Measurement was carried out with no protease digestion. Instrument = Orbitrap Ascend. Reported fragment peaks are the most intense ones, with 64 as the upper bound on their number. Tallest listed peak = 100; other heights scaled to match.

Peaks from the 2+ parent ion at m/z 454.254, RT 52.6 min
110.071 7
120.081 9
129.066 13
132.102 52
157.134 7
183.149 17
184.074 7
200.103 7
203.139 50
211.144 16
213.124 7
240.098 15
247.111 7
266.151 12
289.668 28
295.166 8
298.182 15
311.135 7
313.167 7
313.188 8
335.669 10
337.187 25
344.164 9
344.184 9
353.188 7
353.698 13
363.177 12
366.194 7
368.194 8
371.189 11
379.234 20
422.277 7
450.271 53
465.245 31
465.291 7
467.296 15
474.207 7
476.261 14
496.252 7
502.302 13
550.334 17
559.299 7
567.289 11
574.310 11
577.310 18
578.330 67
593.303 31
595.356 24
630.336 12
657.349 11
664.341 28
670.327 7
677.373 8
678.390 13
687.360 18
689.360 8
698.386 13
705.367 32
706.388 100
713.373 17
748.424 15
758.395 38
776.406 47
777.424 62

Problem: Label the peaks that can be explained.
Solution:
m/z 110.071: Imm-H
m/z 132.102: y1
m/z 203.139: y2
m/z 313.188: y3-H2O
m/z 344.184: b7-H2O++
m/z 353.188: b7++
m/z 363.177: b4
m/z 476.261: b5
m/z 559.299: b6-H2O
m/z 577.310: b6
m/z 677.373: a7
m/z 687.360: b7-H2O
m/z 705.367: b7
m/z 758.395: b8-H2O
m/z 776.406: b8

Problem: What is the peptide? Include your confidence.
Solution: {"GPHALTQAL": "very strong, 98%"}
Another precursor seems to contribute: IPPAAQQAL, 2+, precursor 454.76. Ions: b2 211.144, b4 379.234, b5 450.271, b6 578.330, y7 698.386, b7 706.388, b8 777.424